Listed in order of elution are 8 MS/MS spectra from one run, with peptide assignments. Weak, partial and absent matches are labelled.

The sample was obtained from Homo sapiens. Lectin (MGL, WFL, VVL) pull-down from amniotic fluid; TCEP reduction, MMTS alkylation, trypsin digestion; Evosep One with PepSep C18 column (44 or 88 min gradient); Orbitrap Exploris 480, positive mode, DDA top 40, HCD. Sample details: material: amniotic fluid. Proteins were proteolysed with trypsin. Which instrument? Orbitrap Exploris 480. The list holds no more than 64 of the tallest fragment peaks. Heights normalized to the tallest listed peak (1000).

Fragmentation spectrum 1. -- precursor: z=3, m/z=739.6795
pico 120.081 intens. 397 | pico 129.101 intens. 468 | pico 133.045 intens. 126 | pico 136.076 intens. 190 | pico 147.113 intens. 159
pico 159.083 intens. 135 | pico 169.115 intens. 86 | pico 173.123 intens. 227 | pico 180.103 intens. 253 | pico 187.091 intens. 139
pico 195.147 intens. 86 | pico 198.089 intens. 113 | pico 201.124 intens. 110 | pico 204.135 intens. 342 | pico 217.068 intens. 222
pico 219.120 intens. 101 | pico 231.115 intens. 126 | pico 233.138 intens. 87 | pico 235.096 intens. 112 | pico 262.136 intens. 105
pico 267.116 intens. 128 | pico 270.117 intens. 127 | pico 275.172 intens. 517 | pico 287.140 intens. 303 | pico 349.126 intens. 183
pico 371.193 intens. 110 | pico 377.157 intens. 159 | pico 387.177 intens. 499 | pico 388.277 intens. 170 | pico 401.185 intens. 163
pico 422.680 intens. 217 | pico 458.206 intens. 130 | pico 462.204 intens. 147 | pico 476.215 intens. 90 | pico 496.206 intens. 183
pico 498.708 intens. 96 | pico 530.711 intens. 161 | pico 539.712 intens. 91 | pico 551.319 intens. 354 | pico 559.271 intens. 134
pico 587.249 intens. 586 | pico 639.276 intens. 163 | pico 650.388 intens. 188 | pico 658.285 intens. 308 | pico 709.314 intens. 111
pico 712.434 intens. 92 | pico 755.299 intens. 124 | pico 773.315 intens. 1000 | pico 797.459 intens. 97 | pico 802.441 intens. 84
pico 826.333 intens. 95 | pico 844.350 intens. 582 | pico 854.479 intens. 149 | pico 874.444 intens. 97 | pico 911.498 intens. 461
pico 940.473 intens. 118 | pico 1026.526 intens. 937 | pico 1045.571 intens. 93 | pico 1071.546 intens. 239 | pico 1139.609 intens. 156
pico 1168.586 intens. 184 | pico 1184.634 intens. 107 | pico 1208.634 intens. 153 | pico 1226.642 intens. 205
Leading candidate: (+42.01)-IMNGEADAM(+15.99)SLDGGFVYIAGK
Conf.: highly likely
Other contenders: n/a
Explained peaks:
120.081 → immonium F
129.101 → y1-H2O
136.076 → immonium Y
147.113 → y1
201.124 → internal SL
204.135 → y2
275.172 → y3
287.140 → b2
401.185 → b3
458.206 → b4
551.319 → y5
587.249 → b5
650.388 → y6
658.285 → b6
755.299 → b7-H2O
773.315 → b7
797.459 → y7
826.333 → b8-H2O
844.350 → b8
854.479 → y8
911.498 → y9
1026.526 → y10
1139.609 → y11
1208.634 → y12-H2O
1226.642 → y12

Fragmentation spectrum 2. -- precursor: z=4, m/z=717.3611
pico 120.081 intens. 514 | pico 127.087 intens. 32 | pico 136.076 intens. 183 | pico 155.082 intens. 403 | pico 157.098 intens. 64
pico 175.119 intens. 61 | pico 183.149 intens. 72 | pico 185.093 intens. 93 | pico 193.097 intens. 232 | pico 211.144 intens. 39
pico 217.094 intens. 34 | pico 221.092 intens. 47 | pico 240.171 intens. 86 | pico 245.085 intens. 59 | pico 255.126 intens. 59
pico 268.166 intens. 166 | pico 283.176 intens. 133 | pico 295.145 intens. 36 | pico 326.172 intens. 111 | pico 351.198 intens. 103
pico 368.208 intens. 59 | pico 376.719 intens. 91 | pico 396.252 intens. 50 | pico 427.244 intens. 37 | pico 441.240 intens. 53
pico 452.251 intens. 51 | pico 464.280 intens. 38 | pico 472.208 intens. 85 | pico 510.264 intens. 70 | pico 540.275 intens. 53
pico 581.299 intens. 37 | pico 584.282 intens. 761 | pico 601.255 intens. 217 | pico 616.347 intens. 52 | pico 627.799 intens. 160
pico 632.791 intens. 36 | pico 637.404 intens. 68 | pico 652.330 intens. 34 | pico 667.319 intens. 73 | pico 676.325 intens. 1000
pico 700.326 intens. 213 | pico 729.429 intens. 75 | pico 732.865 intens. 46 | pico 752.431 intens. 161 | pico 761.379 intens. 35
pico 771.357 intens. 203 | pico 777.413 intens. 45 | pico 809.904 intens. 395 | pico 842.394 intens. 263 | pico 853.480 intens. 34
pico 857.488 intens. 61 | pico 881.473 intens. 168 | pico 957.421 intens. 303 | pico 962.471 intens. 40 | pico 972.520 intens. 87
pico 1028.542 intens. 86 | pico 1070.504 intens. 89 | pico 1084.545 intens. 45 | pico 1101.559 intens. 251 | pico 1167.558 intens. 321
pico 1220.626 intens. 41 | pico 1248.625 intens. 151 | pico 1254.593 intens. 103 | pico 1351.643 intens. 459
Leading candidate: GYPK(+57.02)LLQDEFPGIPSPLDAAVEC(+57.02)HR
Conf.: more likely than not
Other contenders: n/a
Explained peaks:
120.081 → immonium F
127.087 → internal PG-CO
136.076 → immonium Y
155.082 → internal PG
157.098 → internal PS-CO
175.119 → y1
183.149 → internal IP-CO
185.093 → internal PS
193.097 → a2
211.144 → internal IP
221.092 → b2
268.166 → internal PGI
283.176 → internal PK(+57.02)
326.172 → internal PLD
452.251 → internal PGIPS
472.208 → y3
540.275 → y15+++
584.282 → y10++
601.255 → y4
616.347 → b5
627.799 → y11++
637.404 → internal PK(+57.02)LLQ
667.319 → y12-H2O++
676.325 → y12++
700.326 → y5
729.429 → b6
732.865 → y13++
752.431 → internal PK(+57.02)LLQD
761.379 → y14++
771.357 → y6
809.904 → y15++
842.394 → y7
857.488 → b7
957.421 → y8
972.520 → b8
1070.504 → y9
1101.559 → b9
1167.558 → y10
1220.626 → a10
1248.625 → b10
1254.593 → y11
1351.643 → y12

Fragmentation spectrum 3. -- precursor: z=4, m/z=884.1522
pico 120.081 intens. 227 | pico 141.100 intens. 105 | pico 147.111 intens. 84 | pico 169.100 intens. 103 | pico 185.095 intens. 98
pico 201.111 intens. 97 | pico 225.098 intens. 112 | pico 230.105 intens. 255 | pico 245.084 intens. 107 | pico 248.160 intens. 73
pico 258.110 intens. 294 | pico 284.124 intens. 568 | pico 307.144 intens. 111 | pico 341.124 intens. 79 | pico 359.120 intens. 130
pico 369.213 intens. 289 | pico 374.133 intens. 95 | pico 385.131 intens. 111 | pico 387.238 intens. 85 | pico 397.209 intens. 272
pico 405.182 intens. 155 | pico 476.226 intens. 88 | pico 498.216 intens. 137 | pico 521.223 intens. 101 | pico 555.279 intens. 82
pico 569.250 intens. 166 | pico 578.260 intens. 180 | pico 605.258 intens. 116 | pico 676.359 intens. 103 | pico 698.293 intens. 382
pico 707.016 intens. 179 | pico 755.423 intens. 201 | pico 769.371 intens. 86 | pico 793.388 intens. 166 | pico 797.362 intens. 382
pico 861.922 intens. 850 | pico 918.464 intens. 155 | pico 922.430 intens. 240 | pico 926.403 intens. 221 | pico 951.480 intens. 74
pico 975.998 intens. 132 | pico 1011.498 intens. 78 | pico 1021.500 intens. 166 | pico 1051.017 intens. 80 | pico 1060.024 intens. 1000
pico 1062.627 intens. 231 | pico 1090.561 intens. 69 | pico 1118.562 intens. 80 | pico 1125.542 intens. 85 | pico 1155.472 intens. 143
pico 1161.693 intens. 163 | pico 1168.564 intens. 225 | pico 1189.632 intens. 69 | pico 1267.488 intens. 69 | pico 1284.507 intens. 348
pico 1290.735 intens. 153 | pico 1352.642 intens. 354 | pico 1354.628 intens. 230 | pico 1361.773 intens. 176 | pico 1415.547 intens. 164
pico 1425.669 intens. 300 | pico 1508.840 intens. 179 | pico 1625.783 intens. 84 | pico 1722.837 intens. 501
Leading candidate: SHC(+57.02)IAEVENDEMPADLPSLAADFVESKD(+57.02)VC(+57.02)K
Conf.: more likely than not
Other contenders: SHC(+57.02)IAEVENDEMPADLPSLAADFVESK(+57.02)DVC(+57.02)K, less likely
The peaks do not settle the modification site.
Explained peaks (first sequence):
120.081 → immonium F
147.111 → y1
225.098 → b2
258.110 → internal AAD
284.124 → internal PAD
307.144 → y2
359.120 → internal END
369.213 → internal PSLA
385.131 → b3
397.209 → internal PADL
498.216 → b4
555.279 → internal PSLAAD
569.250 → b5
578.260 → y4
698.293 → b6
707.016 → y19+++
769.371 → a7
793.388 → y6
797.362 → b7
861.922 → y15++
918.464 → y16++
922.430 → y7
926.403 → b8
1011.498 → y18++
1021.500 → y8
1051.017 → y19-H2O++
1060.024 → y19++
1125.542 → y20++
1155.472 → b10
1168.564 → y9
1267.488 → b11-NH3
1284.507 → b11
1354.628 → y11
1415.547 → b12
1425.669 → y12
1625.783 → y14
1722.837 → y15

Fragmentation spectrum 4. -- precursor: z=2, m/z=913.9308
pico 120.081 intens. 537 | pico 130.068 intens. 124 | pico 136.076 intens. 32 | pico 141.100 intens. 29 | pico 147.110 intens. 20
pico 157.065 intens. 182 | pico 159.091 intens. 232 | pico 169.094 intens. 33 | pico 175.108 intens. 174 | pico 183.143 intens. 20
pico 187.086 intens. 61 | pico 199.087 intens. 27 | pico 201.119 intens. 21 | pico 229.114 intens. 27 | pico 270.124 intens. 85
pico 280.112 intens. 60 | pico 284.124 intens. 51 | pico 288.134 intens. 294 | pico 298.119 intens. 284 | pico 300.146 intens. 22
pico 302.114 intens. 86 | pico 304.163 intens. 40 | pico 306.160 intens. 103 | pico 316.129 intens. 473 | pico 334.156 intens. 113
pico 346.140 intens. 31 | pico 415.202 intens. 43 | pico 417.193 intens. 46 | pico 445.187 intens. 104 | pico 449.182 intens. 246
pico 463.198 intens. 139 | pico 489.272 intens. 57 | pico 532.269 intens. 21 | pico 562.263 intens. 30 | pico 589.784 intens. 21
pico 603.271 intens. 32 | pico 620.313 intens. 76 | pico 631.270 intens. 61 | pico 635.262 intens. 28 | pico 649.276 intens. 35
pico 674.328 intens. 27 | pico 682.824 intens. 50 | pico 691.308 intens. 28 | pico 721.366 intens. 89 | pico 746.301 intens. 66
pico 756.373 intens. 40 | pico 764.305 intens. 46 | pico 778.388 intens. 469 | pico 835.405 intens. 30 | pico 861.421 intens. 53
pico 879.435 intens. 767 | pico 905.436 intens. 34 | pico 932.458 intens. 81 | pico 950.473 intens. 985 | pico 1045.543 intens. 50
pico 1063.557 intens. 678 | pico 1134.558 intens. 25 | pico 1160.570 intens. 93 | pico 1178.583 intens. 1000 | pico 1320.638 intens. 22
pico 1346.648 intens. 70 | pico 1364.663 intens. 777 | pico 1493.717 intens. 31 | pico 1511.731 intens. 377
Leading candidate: EWFWDLATGTMK(+57.02)ER
Conf.: more likely than not
Other contenders: n/a
Explained peaks:
120.081 → immonium F
159.091 → immonium W
288.134 → a2
298.119 → b2-H2O
302.114 → internal WD
304.163 → y2
306.160 → internal WF-CO
316.129 → b2
334.156 → internal WF
445.187 → b3-H2O
449.182 → internal FWD
463.198 → b3
562.263 → internal FWDL
620.313 → y4
631.270 → b4-H2O
635.262 → internal WFWD
649.276 → b4
674.328 → y11-NH3++
721.366 → y5
756.373 → y12++
764.305 → b5
778.388 → y6
861.421 → y7-H2O
879.435 → y7
932.458 → y8-H2O
950.473 → y8
1045.543 → y9-H2O
1063.557 → y9
1160.570 → y10-H2O
1178.583 → y10
1346.648 → y11-H2O
1364.663 → y11
1493.717 → y12-H2O
1511.731 → y12

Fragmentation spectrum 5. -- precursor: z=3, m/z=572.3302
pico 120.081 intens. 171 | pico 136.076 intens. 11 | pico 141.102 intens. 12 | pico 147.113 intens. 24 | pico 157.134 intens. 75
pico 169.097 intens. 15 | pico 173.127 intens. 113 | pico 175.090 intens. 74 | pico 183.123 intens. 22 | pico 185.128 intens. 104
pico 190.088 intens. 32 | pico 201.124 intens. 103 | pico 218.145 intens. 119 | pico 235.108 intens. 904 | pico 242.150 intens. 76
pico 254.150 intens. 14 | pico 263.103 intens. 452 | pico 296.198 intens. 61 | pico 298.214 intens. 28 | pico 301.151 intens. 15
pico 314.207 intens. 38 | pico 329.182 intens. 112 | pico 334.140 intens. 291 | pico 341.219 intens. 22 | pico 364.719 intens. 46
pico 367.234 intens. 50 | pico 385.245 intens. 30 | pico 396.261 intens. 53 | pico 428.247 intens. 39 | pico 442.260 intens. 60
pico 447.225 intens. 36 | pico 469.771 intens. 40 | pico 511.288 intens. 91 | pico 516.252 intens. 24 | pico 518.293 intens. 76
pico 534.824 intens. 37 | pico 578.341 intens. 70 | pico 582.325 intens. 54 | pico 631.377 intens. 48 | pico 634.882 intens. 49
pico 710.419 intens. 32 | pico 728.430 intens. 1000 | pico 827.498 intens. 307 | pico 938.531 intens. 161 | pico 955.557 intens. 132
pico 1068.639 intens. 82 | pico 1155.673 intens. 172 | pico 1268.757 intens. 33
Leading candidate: DFALLSLQVPLK(+57.02)DAK
Conf.: about even
Other contenders: DFALLSLQVPLKD(+57.02)AK, less likely
The peaks do not settle the modification site.
Explained peaks (first sequence):
120.081 → immonium F
147.113 → y1
157.134 → internal AL-CO
185.128 → internal AL
201.124 → y2-NH3
235.108 → a2
242.150 → internal LQ
263.103 → b2
296.198 → internal LLS-H2O
298.214 → internal ALL
301.151 → internal K(+57.02)D
314.207 → internal LLS
329.182 → internal SLQ
334.140 → b3
341.219 → internal LQV
364.719 → y6++
385.245 → internal ALLS
396.261 → internal PLK(+57.02)
428.247 → internal SLQV
447.225 → b4
469.771 → y8-NH3++
511.288 → internal PLK(+57.02)D
518.293 → y4
534.824 → y9++
578.341 → y10++
582.325 → internal PLK(+57.02)DA
631.377 → y5
634.882 → y11++
710.419 → y6-H2O
728.430 → y6
827.498 → y7
938.531 → y8-NH3
955.557 → y8
1068.639 → y9
1155.673 → y10
1268.757 → y11

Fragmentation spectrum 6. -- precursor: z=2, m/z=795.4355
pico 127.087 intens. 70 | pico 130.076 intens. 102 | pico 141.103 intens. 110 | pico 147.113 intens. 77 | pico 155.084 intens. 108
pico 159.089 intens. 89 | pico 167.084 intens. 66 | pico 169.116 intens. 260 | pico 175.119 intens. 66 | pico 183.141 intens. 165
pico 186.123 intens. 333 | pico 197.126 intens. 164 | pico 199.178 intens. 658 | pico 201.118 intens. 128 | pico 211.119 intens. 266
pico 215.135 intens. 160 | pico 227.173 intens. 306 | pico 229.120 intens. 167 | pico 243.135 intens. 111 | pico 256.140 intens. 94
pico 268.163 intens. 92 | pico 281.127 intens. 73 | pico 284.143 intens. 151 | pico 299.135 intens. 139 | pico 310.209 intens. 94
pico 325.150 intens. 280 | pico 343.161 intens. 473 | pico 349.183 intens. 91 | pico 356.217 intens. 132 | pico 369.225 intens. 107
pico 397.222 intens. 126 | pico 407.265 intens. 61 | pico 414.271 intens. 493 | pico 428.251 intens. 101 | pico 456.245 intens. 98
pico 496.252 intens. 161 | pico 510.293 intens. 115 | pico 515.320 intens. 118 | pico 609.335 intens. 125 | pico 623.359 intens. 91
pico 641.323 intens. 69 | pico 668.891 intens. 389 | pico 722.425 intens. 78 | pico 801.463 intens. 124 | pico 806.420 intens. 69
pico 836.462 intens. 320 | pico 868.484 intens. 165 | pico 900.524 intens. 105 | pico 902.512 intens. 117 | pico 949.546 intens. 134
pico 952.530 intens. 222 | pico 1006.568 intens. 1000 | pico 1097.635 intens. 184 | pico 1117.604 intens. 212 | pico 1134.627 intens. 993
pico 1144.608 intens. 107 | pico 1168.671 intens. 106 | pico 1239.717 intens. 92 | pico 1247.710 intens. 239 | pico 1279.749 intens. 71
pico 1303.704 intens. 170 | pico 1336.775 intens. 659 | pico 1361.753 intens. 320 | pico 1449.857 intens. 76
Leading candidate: (+26.02)-TTNIQGINLLFSSR
Conf.: more likely than not
Other contenders: n/a
Explained peaks:
175.119 → y1
229.120 → b2
325.150 → b3-H2O
343.161 → b3
349.183 → y3
428.251 → a4
456.245 → b4
496.252 → y4
609.335 → y5
641.323 → b6
722.425 → y6
836.462 → y7
949.546 → y8
1006.568 → y9
1117.604 → y10-NH3
1134.627 → y10
1247.710 → y11
1361.753 → y12

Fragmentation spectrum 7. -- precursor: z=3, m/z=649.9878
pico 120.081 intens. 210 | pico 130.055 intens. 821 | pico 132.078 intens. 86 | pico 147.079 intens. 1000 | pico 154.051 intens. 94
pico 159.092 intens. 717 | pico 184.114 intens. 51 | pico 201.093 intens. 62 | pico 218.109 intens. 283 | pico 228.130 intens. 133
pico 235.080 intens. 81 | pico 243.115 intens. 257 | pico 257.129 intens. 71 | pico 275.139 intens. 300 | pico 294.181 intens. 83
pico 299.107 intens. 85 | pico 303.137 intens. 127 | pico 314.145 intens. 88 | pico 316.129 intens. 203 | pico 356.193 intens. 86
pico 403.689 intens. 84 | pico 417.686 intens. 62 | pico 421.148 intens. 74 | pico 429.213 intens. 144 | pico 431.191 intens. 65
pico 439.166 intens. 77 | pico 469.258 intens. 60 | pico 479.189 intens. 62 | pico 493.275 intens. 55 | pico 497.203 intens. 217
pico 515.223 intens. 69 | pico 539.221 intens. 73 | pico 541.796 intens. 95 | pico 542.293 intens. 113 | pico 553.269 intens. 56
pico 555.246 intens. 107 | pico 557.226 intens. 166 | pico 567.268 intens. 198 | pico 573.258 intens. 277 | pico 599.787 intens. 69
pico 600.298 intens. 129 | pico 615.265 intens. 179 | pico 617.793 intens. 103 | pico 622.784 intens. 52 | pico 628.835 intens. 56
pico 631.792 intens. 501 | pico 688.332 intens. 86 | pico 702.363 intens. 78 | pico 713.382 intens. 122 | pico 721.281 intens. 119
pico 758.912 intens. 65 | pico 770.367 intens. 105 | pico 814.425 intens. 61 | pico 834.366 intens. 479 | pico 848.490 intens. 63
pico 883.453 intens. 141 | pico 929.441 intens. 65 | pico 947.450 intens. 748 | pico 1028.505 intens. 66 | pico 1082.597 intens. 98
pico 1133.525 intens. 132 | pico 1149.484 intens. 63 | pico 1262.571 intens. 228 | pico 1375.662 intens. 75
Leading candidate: SM(+15.99)GGKEDLIWELLNQAQ
Conf.: highly likely
Other contenders: n/a
Explained peaks:
159.092 → immonium W
314.145 → internal NQA
356.193 → internal LNQ
417.686 → b8++
429.213 → internal IWE
542.293 → internal LIWE
567.268 → b10++
622.784 → b11-H2O++
631.792 → b11++
688.332 → b12++
721.281 → b7
770.367 → b8-CH4SO
834.366 → b8
883.453 → b9-CH4SO
929.441 → b9-H2O
947.450 → b9
1133.525 → b10
1262.571 → b11
1375.662 → b12

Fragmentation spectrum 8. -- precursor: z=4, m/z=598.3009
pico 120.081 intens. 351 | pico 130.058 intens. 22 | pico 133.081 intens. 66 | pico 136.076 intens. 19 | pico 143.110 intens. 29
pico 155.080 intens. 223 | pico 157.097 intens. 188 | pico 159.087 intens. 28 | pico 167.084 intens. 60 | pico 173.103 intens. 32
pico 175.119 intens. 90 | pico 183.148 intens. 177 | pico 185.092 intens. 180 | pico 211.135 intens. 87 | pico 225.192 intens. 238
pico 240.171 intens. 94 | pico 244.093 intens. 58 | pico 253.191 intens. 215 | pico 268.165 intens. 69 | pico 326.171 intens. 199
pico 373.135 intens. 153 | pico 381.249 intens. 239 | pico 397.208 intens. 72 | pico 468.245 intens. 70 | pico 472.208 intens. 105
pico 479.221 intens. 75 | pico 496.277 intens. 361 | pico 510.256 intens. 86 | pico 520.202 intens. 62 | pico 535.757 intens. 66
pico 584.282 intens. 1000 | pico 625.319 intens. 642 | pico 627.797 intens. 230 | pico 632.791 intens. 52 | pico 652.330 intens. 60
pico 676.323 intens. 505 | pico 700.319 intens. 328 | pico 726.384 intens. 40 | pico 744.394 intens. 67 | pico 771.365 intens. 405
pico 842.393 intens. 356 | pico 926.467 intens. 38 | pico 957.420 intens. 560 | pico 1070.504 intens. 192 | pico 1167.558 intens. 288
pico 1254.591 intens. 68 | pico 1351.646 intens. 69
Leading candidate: (+26.02)-LLQDEFPGIPSPLDAAVEC(+57.02)HR
Conf.: highly likely
Other contenders: n/a
Explained peaks:
120.081 → immonium F
155.080 → internal PG
157.097 → internal PS-CO
175.119 → y1
185.092 → internal PS
244.093 → internal QD
253.191 → b2
268.165 → internal PGI
326.171 → internal PLD
373.135 → internal QDE
381.249 → b3
397.208 → internal PLDA
468.245 → internal PLDAA
472.208 → y3
496.277 → b4
510.256 → internal PSPLD
520.202 → internal QDEF
535.757 → y9++
584.282 → y10++
625.319 → b5
627.797 → y11++
676.323 → y12++
700.319 → y5
842.393 → y7
926.467 → b8
957.420 → y8
1070.504 → y9
1167.558 → y10
1254.591 → y11
1351.646 → y12